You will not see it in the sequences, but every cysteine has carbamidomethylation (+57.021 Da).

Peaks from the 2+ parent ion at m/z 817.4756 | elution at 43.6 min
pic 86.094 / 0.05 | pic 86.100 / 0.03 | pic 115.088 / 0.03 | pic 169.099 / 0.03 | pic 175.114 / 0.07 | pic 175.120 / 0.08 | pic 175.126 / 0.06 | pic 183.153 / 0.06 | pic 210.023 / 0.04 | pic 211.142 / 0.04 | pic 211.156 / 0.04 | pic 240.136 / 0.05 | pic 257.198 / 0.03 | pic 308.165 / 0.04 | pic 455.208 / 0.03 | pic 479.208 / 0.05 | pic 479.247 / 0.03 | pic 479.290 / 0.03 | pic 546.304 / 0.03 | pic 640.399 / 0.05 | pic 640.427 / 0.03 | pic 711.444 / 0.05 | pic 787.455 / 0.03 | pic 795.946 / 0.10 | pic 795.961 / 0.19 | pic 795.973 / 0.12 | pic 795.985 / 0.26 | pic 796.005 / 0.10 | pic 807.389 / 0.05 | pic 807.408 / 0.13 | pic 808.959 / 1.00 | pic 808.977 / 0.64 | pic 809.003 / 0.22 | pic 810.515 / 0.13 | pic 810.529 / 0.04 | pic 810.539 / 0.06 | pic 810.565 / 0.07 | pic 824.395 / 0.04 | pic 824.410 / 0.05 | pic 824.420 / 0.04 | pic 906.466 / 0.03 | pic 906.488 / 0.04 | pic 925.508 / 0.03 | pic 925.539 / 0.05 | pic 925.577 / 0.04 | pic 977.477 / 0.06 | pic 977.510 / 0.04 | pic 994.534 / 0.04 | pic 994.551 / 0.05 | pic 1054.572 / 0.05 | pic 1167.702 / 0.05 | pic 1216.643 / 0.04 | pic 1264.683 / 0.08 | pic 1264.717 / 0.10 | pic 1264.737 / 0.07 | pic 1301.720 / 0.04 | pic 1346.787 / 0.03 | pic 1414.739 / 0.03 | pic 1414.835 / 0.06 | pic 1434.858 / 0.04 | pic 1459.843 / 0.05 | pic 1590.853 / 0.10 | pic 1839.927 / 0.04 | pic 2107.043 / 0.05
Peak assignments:
mz,ion
175.120,y1
640.399,y6
711.444,y7
810.515,y8
925.539,y9
1054.572,y10
1264.717,y12
1434.858,y14
824.420,b7
994.534,b9
546.304,b10^2+
1459.843,b14
807.408,b7-NH3
906.466,b8-NH3
977.510,b9-NH3
1216.643,b12-NH3
808.959,precursor-NH3^2+
455.208,int. PLED
86.094,imm(L/I)
Candidate: (+43.01)-RGLPLEDVAPAALLR, probable
Formula: C72H124N22O21
Precursor mass error: +3.4 ppm
Share of listed intensity explained: 37%
Backbone bonds with an ion: 9 of 14
From protein: Small ribosomal subunit protein uS5 (rpsE, A0A423V2L3)
Precursor neutral mass: 1632.937 Da
Stretches of unproven order: G2-L3, P4-L5, A11-L14

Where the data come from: Origin (species): Streptomyces globisporus. The peptides come from proteins digested with trypsin. The mass spectrometer used for acquisition was TripleTOF 5600.